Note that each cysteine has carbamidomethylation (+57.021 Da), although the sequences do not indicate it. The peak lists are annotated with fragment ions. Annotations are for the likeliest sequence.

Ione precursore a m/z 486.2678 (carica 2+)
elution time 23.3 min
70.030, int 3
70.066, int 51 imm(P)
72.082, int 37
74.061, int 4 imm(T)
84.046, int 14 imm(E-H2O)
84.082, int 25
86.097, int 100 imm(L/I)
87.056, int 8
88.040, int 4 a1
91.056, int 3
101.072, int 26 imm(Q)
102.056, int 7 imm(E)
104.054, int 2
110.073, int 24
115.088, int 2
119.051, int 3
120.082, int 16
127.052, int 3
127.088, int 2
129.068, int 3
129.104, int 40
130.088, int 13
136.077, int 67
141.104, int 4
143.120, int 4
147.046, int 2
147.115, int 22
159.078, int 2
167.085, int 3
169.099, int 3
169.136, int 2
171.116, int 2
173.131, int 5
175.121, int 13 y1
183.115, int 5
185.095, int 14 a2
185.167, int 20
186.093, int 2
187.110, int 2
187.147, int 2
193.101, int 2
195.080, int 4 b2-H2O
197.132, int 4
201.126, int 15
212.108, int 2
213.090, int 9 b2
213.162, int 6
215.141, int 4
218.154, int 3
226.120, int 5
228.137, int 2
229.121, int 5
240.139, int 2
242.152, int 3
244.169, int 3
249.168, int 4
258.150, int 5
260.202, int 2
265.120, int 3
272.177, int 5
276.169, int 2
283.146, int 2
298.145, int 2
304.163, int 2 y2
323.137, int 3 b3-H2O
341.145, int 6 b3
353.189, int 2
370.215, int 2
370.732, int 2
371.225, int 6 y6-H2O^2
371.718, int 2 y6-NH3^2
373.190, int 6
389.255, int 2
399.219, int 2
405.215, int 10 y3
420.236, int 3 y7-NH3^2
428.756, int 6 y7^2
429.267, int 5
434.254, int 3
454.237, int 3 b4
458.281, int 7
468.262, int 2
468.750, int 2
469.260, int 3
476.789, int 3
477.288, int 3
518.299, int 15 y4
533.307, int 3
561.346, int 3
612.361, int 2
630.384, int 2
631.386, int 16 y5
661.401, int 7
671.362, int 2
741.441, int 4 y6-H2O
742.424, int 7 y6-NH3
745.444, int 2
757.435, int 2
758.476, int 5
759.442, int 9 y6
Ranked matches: {"DPQLLTER": "high, 99%"}
Modifications: none; Chemical formula: C41H70N12O15; Explained intensity: 41%; Bonds covered: 7 of 7; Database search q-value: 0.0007; Source protein: Aspartate--tRNA ligase, cytoplasmic (DARS1, P14868); Location: 434-441; Stretches of unproven order: none

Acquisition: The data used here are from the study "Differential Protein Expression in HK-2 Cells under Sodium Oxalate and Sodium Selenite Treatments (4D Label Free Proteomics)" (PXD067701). Organism(s): Homo sapiens. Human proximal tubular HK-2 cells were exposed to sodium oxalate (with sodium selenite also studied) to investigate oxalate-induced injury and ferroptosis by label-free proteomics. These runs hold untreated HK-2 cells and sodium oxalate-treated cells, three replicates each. Recorded for this sample: strain: HK-2; material: cells. The digestion used trypsin. Instrument used: Q Exactive. Fragmentation used: HCD.